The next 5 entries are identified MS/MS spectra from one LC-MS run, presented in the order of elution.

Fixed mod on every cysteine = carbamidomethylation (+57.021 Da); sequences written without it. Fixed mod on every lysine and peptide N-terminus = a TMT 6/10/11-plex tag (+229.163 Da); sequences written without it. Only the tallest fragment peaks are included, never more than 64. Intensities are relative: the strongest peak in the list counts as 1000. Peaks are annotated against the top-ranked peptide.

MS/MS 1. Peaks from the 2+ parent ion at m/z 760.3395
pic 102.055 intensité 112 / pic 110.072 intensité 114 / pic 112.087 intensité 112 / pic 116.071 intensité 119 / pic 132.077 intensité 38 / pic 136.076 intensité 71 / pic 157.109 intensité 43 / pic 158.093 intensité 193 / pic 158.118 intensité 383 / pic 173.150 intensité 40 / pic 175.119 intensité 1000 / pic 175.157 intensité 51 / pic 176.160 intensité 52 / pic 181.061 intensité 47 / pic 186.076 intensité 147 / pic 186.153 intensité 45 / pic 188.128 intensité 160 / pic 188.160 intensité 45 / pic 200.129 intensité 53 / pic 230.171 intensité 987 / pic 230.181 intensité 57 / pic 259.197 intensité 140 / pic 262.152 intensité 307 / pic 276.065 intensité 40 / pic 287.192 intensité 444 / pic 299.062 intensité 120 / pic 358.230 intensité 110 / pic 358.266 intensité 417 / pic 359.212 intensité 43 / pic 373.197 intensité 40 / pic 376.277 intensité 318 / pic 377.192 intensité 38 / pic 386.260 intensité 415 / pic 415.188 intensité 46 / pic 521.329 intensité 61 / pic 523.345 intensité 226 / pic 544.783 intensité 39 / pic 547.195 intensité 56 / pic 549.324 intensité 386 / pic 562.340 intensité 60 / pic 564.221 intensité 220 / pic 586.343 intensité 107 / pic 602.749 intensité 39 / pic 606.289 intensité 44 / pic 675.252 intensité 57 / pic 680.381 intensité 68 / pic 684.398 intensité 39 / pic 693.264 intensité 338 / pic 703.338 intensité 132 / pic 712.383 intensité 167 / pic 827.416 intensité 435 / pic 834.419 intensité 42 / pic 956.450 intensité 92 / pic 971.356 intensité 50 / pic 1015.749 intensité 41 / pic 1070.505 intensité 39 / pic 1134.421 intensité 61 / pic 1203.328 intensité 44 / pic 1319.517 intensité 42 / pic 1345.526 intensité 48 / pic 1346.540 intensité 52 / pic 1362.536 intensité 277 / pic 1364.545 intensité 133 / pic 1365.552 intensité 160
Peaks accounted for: 175.119 [y1 +R]; 564.221 [y4 +NCD]; 693.264 [y5 +E]; 971.356 [y7 +YD]; 1134.421 [y8 +Y]; 287.192 [b1 +G]; 386.260 [b2 +V]; 549.324 [b3 +Y]; 712.383 [b4 +Y]; 827.416 [b5 +D]; 956.450 [b6 +E]; 1070.505 [b7 +N]; 157.109 [y1-H2O]; 158.093 [y1-NH3]; 547.195 [y4-NH3]; 675.252 [y5-H2O]; 259.197 [a1]; 358.266 [a2]; 521.329 [a3]; 684.398 [a4]; 276.065 [internal-CD]; 102.055 [immonium E]; 112.087 [immonium R-NH3]; 136.076 [immonium Y]; 230.171 [cleaved tag]
Best hit: GVYYDENCDR
Certainty: 99%
Lower-ranked matches: -
Mass error: +2.1 ppm
Explained intensity: 60%
Protein match: Cathepsin K (Ctsk, P55097)
Residues: 262-271

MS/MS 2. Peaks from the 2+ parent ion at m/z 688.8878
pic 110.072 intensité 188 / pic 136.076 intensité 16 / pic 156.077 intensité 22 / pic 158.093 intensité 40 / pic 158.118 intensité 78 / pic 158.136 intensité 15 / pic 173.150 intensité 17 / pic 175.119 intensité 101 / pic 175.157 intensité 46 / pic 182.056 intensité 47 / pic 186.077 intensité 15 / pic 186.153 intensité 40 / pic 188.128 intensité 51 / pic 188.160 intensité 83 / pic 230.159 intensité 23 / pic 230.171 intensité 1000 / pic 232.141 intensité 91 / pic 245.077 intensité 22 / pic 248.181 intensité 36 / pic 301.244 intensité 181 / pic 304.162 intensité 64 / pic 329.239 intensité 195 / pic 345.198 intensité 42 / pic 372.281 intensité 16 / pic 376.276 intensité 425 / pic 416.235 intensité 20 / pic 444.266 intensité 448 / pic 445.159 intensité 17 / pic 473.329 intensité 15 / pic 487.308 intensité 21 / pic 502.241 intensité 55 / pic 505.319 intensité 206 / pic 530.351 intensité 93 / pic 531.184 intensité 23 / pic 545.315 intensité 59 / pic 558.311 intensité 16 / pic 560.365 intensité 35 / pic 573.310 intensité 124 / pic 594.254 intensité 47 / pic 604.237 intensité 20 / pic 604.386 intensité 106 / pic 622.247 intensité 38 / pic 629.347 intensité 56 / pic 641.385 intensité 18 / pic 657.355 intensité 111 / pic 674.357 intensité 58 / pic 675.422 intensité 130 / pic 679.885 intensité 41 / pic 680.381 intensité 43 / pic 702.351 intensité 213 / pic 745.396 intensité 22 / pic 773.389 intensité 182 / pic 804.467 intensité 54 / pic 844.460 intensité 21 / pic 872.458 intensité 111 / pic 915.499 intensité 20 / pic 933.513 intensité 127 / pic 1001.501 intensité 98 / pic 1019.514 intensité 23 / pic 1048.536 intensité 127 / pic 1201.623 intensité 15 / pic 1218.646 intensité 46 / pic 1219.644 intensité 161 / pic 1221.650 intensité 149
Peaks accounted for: 376.276 [y1 +K]; 505.319 [y2 +E]; 604.386 [y3 +V]; 675.422 [y4 +A]; 804.467 [y5 +E]; 933.513 [y6 +E]; 1048.536 [y7 +D]; 329.239 [b1 +V]; 444.266 [b2 +D]; 573.310 [b3 +E]; 702.351 [b4 +E]; 773.389 [b5 +A]; 872.458 [b6 +V]; 1001.501 [b7 +E]; 487.308 [y2-H2O]; 915.499 [y6-H2O]; 301.244 [a1]; 545.315 [a3]; 674.357 [a4]; 745.396 [a5]; 844.460 [a6]; 679.885 [precursor-H2O 2+]; 680.381 [precursor-NH3 2+]; 245.077 [internal-DE]; 445.159 [internal-DEEA]; 230.171 [cleaved tag]
Best hit: VDEEAVEK
Certainty: 99%
Lower-ranked matches: -
Mass error: +0.7 ppm
Explained intensity: 67%
Protein match: Tyrosine-protein kinase BAZ1B (Baz1b, Q9Z277)
Residues: 143-150

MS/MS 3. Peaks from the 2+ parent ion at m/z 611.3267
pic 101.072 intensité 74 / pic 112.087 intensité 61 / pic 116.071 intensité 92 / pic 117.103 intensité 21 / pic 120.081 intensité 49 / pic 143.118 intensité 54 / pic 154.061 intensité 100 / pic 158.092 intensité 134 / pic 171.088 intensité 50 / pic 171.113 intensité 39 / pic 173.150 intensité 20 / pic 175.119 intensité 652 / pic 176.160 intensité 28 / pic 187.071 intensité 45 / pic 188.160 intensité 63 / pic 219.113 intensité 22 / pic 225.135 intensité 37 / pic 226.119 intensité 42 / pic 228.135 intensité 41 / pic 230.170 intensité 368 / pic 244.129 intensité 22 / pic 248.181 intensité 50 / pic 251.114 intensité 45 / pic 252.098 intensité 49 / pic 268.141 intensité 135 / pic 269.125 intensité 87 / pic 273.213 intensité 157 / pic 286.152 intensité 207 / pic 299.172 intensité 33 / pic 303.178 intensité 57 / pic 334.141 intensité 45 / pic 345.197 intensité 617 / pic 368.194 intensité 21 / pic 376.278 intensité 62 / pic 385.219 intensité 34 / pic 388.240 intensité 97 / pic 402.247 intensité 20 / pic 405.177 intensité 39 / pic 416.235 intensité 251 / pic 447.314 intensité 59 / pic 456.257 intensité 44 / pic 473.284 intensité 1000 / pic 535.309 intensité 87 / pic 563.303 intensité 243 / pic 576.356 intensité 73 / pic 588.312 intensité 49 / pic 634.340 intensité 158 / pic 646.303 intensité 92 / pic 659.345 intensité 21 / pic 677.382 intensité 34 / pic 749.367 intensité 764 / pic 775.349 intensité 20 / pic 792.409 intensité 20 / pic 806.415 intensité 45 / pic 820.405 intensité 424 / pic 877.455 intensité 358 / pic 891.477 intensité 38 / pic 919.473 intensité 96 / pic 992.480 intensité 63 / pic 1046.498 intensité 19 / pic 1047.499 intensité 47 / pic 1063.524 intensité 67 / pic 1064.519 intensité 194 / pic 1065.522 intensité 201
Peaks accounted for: 175.119 [y1 +R]; 303.178 [y2 +Q]; 402.247 [y3 +V]; 473.284 [y4 +A]; 588.312 [y5 +D]; 659.345 [y6 +A]; 806.415 [y7 +F]; 877.455 [y8 +A]; 345.197 [b1 +D]; 416.235 [b2 +A]; 563.303 [b3 +F]; 634.340 [b4 +A]; 749.367 [b5 +D]; 820.405 [b6 +A]; 919.473 [b7 +V]; 158.092 [y1-NH3]; 286.152 [y2-NH3]; 385.219 [y3-NH3]; 456.257 [y4-NH3]; 388.240 [a2]; 535.309 [a3]; 792.409 [a6]; 891.477 [a7]; 143.118 [internal-AV-CO]; 171.113 [internal-AV]; 187.071 [internal-AD]; 219.113 [internal-AF]; 228.135 [internal-VQ]; 299.172 [internal-AVQ]; 334.141 [internal-FAD]; 405.177 [internal-AFAD]; 101.072 [immonium Q]; 112.087 [immonium R-NH3]; 120.081 [immonium F]; 230.170 [cleaved tag]
Best hit: DAFADAVQR
Certainty: 99%
Lower-ranked matches: -
Mass error: +2.9 ppm
Explained intensity: 76%
Protein match: Far upstream element-binding protein 2 (Khsrp, Q3U0V1)
Residues: 73-81

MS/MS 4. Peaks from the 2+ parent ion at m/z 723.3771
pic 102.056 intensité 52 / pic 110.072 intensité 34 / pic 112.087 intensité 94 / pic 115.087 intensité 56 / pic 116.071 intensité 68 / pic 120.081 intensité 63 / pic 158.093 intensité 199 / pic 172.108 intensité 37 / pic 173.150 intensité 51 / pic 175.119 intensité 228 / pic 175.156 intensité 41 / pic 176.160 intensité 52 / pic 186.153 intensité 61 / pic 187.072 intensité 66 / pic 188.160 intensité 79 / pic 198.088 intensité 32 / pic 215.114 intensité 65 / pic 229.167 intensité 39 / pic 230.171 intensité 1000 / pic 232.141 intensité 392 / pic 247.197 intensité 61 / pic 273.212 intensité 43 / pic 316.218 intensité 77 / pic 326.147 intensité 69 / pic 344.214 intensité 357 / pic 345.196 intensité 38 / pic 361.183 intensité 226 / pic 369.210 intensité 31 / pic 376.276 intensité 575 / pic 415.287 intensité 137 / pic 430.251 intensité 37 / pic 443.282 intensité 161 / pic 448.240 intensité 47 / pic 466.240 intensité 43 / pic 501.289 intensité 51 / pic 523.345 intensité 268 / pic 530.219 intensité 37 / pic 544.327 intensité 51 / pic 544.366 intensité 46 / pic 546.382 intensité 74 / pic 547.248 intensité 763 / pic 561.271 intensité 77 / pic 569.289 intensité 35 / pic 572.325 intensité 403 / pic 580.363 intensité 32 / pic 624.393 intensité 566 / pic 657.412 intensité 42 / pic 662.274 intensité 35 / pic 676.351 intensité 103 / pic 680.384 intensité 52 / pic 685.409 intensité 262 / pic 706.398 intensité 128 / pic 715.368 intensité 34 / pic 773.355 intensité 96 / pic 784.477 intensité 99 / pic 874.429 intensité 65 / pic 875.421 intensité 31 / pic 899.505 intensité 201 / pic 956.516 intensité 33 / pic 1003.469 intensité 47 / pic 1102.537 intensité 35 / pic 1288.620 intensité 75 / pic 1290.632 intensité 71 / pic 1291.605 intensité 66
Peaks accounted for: 175.119 [y1 +R]; 232.141 [y2 +G]; 361.183 [y3 +E]; 547.248 [y5 +GE]; 662.274 [y6 +D]; 874.429 [y8 +LV]; 1003.469 [y9 +E]; 1102.537 [y10 +V]; 344.214 [b1 +N]; 443.282 [b2 +V]; 572.325 [b3 +E]; 685.409 [b4 +L]; 784.477 [b5 +V]; 899.505 [b6 +D]; 158.093 [y1-NH3]; 215.114 [y2-NH3]; 530.219 [y5-NH3]; 316.218 [a1]; 415.287 [a2]; 544.327 [a3]; 657.412 [a4]; 187.072 [internal-GE]; 102.056 [immonium E]; 112.087 [immonium R-NH3]; 230.171 [cleaved tag]
Best hit: NVELVDGEEGR
Certainty: 99%
Lower-ranked matches: -
Mass error: +2.5 ppm
Explained intensity: 60%
Protein match: Hexokinase-2 (Hk2, O08528)
Residues: 692-702

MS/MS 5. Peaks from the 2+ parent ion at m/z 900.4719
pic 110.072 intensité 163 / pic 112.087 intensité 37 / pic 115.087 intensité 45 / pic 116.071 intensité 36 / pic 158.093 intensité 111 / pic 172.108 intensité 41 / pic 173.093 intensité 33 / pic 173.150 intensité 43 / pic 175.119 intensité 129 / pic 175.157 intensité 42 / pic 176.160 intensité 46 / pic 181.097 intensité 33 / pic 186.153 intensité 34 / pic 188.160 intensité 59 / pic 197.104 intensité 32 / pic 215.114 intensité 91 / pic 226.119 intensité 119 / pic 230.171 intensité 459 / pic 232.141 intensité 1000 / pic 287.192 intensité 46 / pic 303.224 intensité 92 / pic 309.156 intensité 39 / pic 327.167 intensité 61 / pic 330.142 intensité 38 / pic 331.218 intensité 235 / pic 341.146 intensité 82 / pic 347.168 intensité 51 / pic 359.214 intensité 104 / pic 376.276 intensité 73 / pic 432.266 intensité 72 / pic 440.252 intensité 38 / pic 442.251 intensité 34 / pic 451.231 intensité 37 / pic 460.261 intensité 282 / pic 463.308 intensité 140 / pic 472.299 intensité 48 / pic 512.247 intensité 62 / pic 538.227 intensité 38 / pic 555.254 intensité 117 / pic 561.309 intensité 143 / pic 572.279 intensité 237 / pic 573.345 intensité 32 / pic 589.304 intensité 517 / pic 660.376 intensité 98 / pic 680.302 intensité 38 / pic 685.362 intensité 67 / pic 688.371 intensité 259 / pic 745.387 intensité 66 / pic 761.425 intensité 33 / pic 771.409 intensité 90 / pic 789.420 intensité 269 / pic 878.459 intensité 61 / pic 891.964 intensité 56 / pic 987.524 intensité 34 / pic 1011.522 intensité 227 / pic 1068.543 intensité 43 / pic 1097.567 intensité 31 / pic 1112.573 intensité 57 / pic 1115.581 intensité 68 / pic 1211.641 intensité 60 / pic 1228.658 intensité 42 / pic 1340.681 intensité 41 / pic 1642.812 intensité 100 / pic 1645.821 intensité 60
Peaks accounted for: 175.119 [y1 +R]; 232.141 [y2 +G]; 347.168 [y3 +D]; 572.279 [y5 +PQ]; 685.362 [y6 +L]; 1011.522 [y9 +PTQ]; 1112.573 [y10 +T]; 1211.641 [y11 +V]; 1340.681 [y12 +E]; 331.218 [b1 +T]; 460.261 [b2 +E]; 589.304 [b3 +E]; 688.371 [b4 +V]; 789.420 [b5 +T]; 987.524 [b7 +PT]; 1115.581 [b8 +Q]; 1228.658 [b9 +L]; 158.093 [y1-NH3]; 215.114 [y2-NH3]; 330.142 [y3-NH3]; 555.254 [y5-NH3]; 442.251 [b2-H2O]; 771.409 [b5-H2O]; 1097.567 [b8-H2O]; 303.224 [a1]; 432.266 [a2]; 561.309 [a3]; 660.376 [a4]; 761.425 [a5]; 891.964 [precursor-NH3 2+]; 226.119 [internal-PQ]; 309.156 [internal-PTQ-H2O]; 327.167 [internal-PTQ]; 341.146 [internal-PQD]; 440.252 [internal-PTQL]; 112.087 [immonium R-NH3]; 230.171 [cleaved tag]
Best hit: TEEVTPTQLPQDGR
Certainty: 99%
Lower-ranked matches: -
Mass error: +1.6 ppm
Explained intensity: 78%
Protein match: LIM and calponin homology domains 1 (Limch1, A0A571BG24)
Residues: 726-739

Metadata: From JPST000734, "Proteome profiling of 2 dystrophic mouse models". The sample is from Mus musculus. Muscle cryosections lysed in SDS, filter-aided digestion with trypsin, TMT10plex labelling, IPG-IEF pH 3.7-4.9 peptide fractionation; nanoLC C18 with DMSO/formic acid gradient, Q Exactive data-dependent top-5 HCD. Conditions of this sample: strain: C57BL/6 background; material: tibialis anterior muscle; health: mixed: healthy and Duchenne muscular dystrophy models; multiplexed genotypes: wild type, mdx, mdx52 (3 mice each); fraction: IEF fraction 18. The digest was prepared with trypsin. Note that the data were acquired on Q Exactive with HCD fragmentation.